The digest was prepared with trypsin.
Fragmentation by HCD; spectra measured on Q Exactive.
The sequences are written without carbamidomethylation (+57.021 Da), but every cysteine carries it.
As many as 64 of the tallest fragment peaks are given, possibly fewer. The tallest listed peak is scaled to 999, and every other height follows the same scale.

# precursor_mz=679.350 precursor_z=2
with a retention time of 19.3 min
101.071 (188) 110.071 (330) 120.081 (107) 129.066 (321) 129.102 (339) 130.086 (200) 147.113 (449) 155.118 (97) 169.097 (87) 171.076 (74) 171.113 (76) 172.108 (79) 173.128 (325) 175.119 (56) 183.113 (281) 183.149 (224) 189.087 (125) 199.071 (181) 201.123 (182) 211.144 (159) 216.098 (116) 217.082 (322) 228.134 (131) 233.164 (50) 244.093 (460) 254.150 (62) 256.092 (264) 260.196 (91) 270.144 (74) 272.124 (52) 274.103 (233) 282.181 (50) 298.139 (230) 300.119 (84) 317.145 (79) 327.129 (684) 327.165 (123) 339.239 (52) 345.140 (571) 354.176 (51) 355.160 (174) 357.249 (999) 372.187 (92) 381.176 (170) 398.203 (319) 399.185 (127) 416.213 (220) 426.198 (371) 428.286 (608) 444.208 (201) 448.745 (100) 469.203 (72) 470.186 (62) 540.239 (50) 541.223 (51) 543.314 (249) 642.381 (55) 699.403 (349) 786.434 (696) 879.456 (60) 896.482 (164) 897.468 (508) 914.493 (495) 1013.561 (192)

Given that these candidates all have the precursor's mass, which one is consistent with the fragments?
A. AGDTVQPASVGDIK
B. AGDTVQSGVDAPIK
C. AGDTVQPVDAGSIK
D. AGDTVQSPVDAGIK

AGDTVQSGVDAPIK, option B.

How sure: confident
Peak annotations: y1 at 147.113, y2 at 260.196, y3 at 357.249, y4 at 428.286, y5 at 543.314, y6 at 642.381, y7 at 699.403, y8 at 786.434, y9 at 914.493, y10 at 1013.561, b2 at 129.066, b3 at 244.093, b4 at 345.140, b5 at 444.208, y1-H2O at 129.102, y1-NH3 at 130.086, y3-H2O at 339.239, y9-H2O at 896.482, y9-NH3 at 897.468, y9-H2O 2+ at 448.745, b4-H2O at 327.129, b5-H2O at 426.198, a2 at 101.071, a3 at 216.098, a4 at 317.145, a5 at 416.213, internal AP at 169.097, internal TV-CO at 173.128, internal TV-H2O at 183.113, internal PI-CO at 183.149, internal DT-CO at 189.087, internal DT-H2O at 199.071, internal TV at 201.123, internal PI at 211.144, internal DT at 217.082, internal VQ at 228.134, internal GDT-H2O at 256.092, internal GVD at 272.124, internal GDT at 274.103, internal API at 282.181, internal VQSG at 372.187